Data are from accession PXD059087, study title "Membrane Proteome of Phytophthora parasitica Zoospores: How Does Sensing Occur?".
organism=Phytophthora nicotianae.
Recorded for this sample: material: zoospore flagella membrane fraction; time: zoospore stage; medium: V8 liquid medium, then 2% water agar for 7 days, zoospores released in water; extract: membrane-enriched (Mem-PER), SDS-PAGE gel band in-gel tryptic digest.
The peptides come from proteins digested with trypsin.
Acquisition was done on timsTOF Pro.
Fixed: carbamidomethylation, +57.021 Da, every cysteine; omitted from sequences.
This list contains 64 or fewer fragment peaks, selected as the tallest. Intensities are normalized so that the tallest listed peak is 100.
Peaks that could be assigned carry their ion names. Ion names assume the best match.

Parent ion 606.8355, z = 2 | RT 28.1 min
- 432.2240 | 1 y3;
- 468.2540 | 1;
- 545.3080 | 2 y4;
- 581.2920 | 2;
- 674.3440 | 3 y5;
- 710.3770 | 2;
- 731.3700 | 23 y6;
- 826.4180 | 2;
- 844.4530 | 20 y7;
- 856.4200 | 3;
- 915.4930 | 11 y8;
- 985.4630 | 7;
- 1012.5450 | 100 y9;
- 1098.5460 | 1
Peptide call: SIPALGELEQR
ID confidence: 99%
Other possibilities: -
Mods: none
Share of listed intensity explained: 90%
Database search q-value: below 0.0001
Order not fixed by the main ion series: S1-I2, E9-R11
Likely also present: ILEFQGYDVK [z=2] - 581.2920 [y5]; 856.4200 [y7]; 985.4630 [y8]; 1098.5460 [y9]